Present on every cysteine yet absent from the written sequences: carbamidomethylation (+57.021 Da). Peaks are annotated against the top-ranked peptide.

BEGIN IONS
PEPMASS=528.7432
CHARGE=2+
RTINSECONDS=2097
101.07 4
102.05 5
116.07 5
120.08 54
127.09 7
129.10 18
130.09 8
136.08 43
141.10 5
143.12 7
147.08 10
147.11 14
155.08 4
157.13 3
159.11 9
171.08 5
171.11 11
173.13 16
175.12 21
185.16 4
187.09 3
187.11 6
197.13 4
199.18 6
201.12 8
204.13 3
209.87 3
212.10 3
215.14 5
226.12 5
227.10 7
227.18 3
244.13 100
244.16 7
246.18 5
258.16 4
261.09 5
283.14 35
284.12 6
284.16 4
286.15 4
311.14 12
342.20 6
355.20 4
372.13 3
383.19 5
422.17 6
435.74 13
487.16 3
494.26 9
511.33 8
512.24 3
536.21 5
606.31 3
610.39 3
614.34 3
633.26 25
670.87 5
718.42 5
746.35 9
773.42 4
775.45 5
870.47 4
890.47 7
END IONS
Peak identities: 120.08 = imm. F; 129.10 = y1-H2O+; 130.09 = y1-NH3+; 136.08 = imm. Y; 147.11 = y1+; 244.13 = y2-H2O+; 283.14 = a2+; 311.14 = b2+; 372.13 = int. PNC; 422.17 = y3+; 487.16 = int. PNCN(deam); 536.21 = y4+; 633.26 = y5+; 746.35 = y6+
Likeliest peptide: FYLPNCN(deam)K (probable); else FYLPN(deam)CNK (outside chance)
Same sequence; the site is what is uncertain.
Modified residues: deamidation on N7 | Molecular formula: C48H69N11O14S | Calculated mass: 1055.4746 Da | Precursor error: -2.6 ppm | Share of listed intensity explained: 54% | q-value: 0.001 | Protein match: Insulin-like growth factor-binding protein 1 (IGFBP1, P08833) | Position in protein: 201-208 | Order taken from the database: F1-Y2, C6-N7

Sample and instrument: The biological material was derived from Homo sapiens. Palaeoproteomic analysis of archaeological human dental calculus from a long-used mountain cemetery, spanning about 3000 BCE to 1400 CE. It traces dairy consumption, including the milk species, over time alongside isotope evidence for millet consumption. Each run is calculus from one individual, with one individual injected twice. Recorded for this sample: material: dental calculus; extract: EDTA demineralization, FASP tryptic digest. The sample was digested using trypsin. Instrument | Q Exactive HF.